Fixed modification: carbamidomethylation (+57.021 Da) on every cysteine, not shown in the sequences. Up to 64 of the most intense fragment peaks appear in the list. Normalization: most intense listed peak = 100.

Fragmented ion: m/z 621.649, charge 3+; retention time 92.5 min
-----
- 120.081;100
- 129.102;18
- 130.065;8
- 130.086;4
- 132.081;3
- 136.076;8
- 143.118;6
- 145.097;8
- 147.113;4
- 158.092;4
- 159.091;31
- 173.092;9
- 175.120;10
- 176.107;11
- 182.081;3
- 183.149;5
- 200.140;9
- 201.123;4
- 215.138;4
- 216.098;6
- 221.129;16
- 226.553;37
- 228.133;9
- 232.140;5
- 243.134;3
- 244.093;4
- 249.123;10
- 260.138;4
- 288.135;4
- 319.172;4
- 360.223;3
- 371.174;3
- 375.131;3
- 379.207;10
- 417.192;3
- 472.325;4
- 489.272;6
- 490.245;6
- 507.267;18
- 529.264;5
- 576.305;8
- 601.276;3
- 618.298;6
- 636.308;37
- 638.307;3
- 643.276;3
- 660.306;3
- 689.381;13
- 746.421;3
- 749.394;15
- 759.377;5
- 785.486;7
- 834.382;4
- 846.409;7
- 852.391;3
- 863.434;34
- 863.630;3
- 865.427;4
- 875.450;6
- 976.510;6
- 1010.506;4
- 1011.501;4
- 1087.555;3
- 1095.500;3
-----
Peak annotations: 129.102 [y1-H2O], 130.086 [y1-NH3], 145.097 [a2], 147.113 [y1], 159.091 [imm(W)], 173.092 [b2], 360.223 [y3], 529.264 [b5], 643.276 [b6-NH3], 660.306 [b6], 689.381 [y6], 759.377 [b7], 875.450 [y7], 976.510 [y8], 1087.555 [y9-NH3]
Putative peptide: TALNEMVQTWSEINVK - high
Elemental formula: C81H131N21O27S
Calculated mass: 1861.9244 Da
Matched intensity: 20%
Bond coverage: 9 of 15
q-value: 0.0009
Species: Fervidobacterium pennivorans
Measured neutral mass: 1861.925 Da
Likely co-fragmented peptide: FTWTTNTFNIEQFGR, 3+, precursor 621.30. Ions: 175.120 [y1], 232.140 [y2], 249.123 [b2], 379.207 [y3], 507.267 [y4], 636.308 [y5], 749.394 [y6], 852.391 [b7], 863.434 [y7], 1010.506 [y8]

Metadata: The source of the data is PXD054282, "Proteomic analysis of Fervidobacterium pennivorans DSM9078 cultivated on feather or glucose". Organism of origin: Fervidobacterium pennivorans DSM 9078. Sample conditions: strain: DSM 9078; genome: CP003260. Digestion protease: trypsin. MS/MS acquired on Orbitrap Exploris 480.